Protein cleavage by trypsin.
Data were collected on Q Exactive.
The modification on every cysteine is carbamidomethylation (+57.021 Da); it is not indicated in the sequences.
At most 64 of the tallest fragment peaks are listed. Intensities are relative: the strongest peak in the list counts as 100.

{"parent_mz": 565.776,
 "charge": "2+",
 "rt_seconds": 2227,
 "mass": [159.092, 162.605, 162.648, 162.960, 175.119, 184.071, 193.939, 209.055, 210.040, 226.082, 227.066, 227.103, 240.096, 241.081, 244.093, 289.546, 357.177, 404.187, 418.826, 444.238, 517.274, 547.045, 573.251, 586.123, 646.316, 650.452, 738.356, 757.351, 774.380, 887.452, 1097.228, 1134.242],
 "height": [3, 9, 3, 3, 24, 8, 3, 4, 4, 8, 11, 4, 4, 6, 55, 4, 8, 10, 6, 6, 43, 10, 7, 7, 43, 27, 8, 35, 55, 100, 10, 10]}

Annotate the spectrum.
y1 175.119
y3 404.187
y4 517.274
y5 646.316
y6 774.380
y7 887.452
y7 2+ 444.238
b2 244.093
b3 357.177
y6-NH3 757.351
b2-H2O 226.082
b2-NH3 227.066

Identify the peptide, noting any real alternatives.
{"DQLQELNDR": 0.99}